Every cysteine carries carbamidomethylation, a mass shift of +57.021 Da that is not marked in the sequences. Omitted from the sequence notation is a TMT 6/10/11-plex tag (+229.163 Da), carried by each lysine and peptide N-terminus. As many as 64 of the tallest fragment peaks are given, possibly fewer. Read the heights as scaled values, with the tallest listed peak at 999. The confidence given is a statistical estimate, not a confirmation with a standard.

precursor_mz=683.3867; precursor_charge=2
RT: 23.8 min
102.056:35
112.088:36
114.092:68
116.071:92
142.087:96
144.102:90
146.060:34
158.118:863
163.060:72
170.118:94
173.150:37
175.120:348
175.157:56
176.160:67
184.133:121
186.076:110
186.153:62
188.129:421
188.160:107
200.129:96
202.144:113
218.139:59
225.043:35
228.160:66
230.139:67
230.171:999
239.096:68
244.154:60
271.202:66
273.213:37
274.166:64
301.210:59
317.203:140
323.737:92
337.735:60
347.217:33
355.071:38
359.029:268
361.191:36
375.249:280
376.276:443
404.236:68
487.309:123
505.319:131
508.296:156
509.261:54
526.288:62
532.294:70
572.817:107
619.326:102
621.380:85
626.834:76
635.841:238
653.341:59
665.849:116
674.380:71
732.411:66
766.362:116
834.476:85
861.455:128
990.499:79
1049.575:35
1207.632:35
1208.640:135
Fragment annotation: 102.056 [immonium E], 230.171 [tag ion], 317.203 [b1], 376.276 [y1], 404.236 [b2], 487.309 [y2-H2O], 505.319 [y2], 532.294 [b3], 619.326 [b4], 674.380 [p-H2O++], 732.411 [b5], 834.476 [y5], 861.455 [b6], 990.499 [b7], 1049.575 [y7]
Best hit: SSQSLEEK
Certainty: 99%
Calculated mass: 1364.7553 Da | Error: +2.6 ppm | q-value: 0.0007 | From protein: Apoptotic chromatin condensation inducer in the nucleus (Acin1, Q9JIX8) | Neutral mass: 1364.759 Da | Stretches of unproven order: none

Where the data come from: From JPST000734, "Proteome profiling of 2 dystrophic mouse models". The sample is from Mus musculus. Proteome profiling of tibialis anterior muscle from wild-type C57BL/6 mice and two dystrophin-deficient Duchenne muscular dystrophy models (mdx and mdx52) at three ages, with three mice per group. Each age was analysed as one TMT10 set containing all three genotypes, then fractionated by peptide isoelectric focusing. Conditions of this sample: strain: C57BL/6 background; material: tibialis anterior muscle; health: mixed: healthy and Duchenne muscular dystrophy models; time: 16 weeks of age; multiplexed genotypes: wild type, mdx, mdx52 (3 mice each); fraction: IEF fraction 57. Protease: trypsin. The mass spectrometer used was Q Exactive, with HCD as the fragmentation method.